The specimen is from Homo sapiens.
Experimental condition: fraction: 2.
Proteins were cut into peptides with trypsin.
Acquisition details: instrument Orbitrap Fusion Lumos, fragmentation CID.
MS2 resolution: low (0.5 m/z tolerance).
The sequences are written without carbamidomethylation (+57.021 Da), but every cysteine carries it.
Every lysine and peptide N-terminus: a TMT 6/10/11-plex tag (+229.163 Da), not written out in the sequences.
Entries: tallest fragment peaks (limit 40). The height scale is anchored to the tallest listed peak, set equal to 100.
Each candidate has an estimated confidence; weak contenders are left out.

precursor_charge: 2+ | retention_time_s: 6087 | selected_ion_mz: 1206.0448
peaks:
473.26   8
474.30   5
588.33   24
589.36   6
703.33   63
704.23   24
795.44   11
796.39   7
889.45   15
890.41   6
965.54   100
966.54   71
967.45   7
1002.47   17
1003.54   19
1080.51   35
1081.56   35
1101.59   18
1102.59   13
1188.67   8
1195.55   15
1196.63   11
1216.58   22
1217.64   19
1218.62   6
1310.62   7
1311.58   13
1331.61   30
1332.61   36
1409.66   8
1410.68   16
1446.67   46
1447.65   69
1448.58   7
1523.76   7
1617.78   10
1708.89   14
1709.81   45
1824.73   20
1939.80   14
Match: QDDDWIVDDDGIGYVEDGR (99%)
Calculated mass: 2410.0764 Da
Error: -0.5 ppm
Share of listed intensity explained: 65%
Cleavages seen: 10 of 18
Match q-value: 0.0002
Taxon: Homo sapiens
Stretches of unproven order: Q1-D2, G11-I12, G13-R19
Peak assignments: [(795.44, "y7+"), (965.54, "y9+"), (1080.51, "y10+"), (1195.55, "y11+"), (1310.62, "y12+"), (1409.66, "y13+"), (1708.89, "y15+"), (473.26, "b2+"), (588.33, "b3+"), (703.33, "b4+"), (889.45, "b5+"), (1002.47, "b6+"), (1101.59, "b7+"), (1216.58, "b8+"), (1331.61, "b9+"), (1446.67, "b10+"), (1188.67, "a8+"), (589.36, "b3+ 13C"), (704.23, "b4+ 13C"), (796.39, "y7+ 13C"), (966.54, "y9+ 13C"), (1102.59, "b7+ 13C"), (1196.63, "y11+ 13C"), (1217.64, "b8+ 13C")]